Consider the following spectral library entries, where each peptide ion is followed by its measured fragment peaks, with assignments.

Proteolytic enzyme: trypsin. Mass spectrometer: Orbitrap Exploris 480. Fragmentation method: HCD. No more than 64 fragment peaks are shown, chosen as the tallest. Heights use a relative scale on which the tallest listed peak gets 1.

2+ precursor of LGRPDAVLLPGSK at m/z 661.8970
103.955; 0.041
110.072; 0.052
128.337; 0.028
129.103; 0.089 (y1-H2O)
136.075; 0.032
147.113; 0.098 (y1)
175.120; 0.068
197.896; 0.035
216.134; 0.046 (y2-H2O)
234.146; 0.109 (y2)
242.115; 0.099 (internal-PGS)
273.134; 0.039
280.570; 0.031
291.168; 0.049 (y3)
301.131; 0.128
303.146; 0.034
310.186; 0.034 (b3-NH3)
327.215; 0.064 (b3)
361.198; 0.042
370.209; 0.095 (y4-H2O)
388.221; 1.000 (y4)
440.206; 0.047
457.234; 0.155
458.230; 0.055
468.285; 0.049 (b9 2+)
475.244; 0.475
501.305; 0.102 (y5)
507.238; 0.057
524.256; 0.037
539.296; 0.086 (b5)
626.273; 0.042
627.293; 0.034
644.294; 0.239
652.879; 0.083
653.370; 0.052
709.399; 0.152 (b7)
722.439; 0.037
784.494; 0.042 (y8)
794.478; 0.049
822.488; 0.444 (b8)
907.575; 0.271 (a9)
935.573; 0.959 (b9)
996.576; 0.076 (y10)
1014.512; 0.038
1089.625; 0.096
1176.667; 0.060 (b12)
Confidence: almost certain, 99%

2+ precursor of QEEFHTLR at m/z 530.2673
101.071; 0.074 (a1)
102.055; 0.108 (immonium E)
110.072; 0.210 (immonium H)
115.087; 0.193
118.492; 0.042
120.081; 0.141 (immonium F)
129.103; 0.189
143.082; 0.146
147.114; 0.061
169.099; 0.045
175.119; 0.212 (y1)
212.104; 0.129
213.088; 0.069
214.120; 0.053
240.099; 0.117 (b2-H2O)
241.083; 0.125 (b2-NH3)
257.920; 0.045
258.109; 0.055 (b2)
263.659; 0.142 (y4 2+)
288.204; 0.106 (y2)
334.978; 0.046
337.195; 0.088 (y5 2+)
353.110; 0.053
359.209; 0.068
360.214; 0.073
387.153; 0.063 (b3)
389.253; 0.410 (y3)
393.210; 0.045
457.228; 0.078 (y7-H2O 2+)
466.241; 0.053 (y7 2+)
466.773; 0.054
486.263; 0.049
495.266; 0.064
512.283; 0.171
512.749; 0.259
513.272; 0.187
521.261; 0.935 (precursor-H2O 2+)
521.756; 1.000 (precursor-NH3 2+)
526.314; 0.431 (y4)
527.310; 0.074
552.289; 0.084
617.314; 0.067
626.258; 0.128
643.833; 0.063
652.827; 0.054
673.384; 0.318 (y5)
681.827; 0.064
802.424; 0.391 (y6)
903.457; 0.073
931.459; 0.084 (y7)
932.475; 0.060
Confidence: almost certain, 99%